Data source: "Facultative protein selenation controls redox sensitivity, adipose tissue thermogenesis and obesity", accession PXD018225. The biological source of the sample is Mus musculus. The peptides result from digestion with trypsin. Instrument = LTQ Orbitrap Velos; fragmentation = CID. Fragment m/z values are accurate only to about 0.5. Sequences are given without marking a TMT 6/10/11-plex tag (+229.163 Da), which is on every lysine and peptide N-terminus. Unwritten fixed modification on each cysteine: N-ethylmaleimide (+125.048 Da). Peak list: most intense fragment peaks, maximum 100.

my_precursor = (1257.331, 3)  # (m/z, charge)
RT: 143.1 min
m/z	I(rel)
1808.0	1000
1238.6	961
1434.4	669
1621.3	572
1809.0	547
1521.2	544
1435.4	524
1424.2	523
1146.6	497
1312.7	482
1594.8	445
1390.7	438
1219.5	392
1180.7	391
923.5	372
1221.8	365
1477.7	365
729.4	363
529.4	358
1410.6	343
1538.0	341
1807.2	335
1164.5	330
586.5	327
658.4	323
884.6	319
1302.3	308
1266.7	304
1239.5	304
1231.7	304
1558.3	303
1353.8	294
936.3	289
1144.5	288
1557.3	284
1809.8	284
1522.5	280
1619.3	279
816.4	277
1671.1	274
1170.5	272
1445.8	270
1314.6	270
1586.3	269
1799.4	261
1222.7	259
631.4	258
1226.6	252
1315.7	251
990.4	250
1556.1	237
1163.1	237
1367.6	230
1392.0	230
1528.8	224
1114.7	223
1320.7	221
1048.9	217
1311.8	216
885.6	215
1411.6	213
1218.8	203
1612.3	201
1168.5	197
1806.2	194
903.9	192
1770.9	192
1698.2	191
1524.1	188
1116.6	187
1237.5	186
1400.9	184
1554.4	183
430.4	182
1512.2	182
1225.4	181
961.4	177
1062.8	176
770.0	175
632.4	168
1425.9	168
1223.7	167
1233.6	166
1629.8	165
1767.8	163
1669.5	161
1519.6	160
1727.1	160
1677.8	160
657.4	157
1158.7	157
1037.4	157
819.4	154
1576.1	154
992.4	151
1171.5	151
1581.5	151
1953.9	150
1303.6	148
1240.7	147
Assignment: SLVEASSSGVSVLSLCEKGDAMIMEETGK
Confidence: firm
Alternatives: nothing close
Formula: C152[13C]12H276N35[15N]3O55S3
Theoretical neutral mass: 3768.9444 Da
Explained intensity: 44%
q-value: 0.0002
Source protein: Proliferation-associated protein 2G4 (Pa2g4, P50580)
Organism: Mus musculus
Neutral mass: 3768.971 Da
Fragment assignments: 923.5 y6; 1238.6 y9; 1410.6 y11; 1767.8 y12; 884.6 y12(2+); 1163.1 y16(2+); 1219.5 y17(2+); 1312.7 y19(2+); 1390.7 y21(2+); 1434.4 y22(2+); 1477.7 y23(2+); 1521.2 y24(2+); 1621.3 y26(2+); 1671.1 y27(2+); 430.4 b2; 529.4 b3; 658.4 b4; 729.4 b5; 816.4 b6; 990.4 b8; 1146.6 b10; 1233.6 b11; 1445.8 b13; 1180.7 b18(2+); 1266.7 b20(2+); 1302.3 b21(2+); 1367.6 b22(2+); 1424.2 b23(2+); 1554.4 b25(2+); 1619.3 b26(2+); 1669.5 b27(2+); 1314.6 b12-H2O; 1239.5 y9+i; 1315.7 b12-H2O+i; 1411.6 y11+i